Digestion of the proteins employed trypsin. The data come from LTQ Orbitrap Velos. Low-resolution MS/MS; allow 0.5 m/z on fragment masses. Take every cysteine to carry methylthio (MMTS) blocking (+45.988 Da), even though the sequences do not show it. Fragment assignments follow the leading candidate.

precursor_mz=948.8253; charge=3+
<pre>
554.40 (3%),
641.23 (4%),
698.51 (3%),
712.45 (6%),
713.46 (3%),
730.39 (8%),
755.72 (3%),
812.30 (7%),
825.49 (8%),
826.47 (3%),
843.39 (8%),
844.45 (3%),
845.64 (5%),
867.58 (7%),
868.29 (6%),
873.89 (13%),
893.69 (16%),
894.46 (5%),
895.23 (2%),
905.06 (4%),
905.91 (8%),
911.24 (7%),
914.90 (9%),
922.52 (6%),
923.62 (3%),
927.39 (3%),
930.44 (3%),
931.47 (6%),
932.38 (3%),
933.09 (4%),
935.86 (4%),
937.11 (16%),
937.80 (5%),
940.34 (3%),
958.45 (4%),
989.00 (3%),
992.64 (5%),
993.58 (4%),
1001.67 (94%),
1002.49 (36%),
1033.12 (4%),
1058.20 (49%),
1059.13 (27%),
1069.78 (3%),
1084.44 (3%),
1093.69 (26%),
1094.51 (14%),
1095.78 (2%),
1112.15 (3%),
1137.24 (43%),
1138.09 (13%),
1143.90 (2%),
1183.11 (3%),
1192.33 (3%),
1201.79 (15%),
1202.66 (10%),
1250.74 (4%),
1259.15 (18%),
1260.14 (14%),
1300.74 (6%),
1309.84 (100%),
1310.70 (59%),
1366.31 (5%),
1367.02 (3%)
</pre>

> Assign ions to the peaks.
922.52: y8, 698.51: y12++, 893.69: y15++ +YNI, 1001.67: y17++ +SE, 1058.20: y18++ +I, 1093.69: y19++ +A, 1137.24: y20++ +S, 1201.79: y21++ +E, 1259.15: y22++ +D, 1309.84: y23++ +T, 1366.31: y24++ +L, 730.39: b7, 843.39: b8 +I, 930.44: b9 +S, 825.49: b8-H2O, 826.47: b8-H2O iso1, 844.45: b8 iso1, 923.62: y8 iso1

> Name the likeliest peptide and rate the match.
1) ILTDESAISEYNIDETKFIVVMVSK 0.99

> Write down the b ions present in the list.
b7, b8 and b9.

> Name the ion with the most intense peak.
The signal at m/z 1309.84 corresponds to y23++, namely the last 23 residues (TDESAISEYNIDETKFIVVMVSK), charge 2+.

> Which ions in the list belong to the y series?
y8, y12, y15, y17, y18, y19, y20, y21, y22, y23 and y24.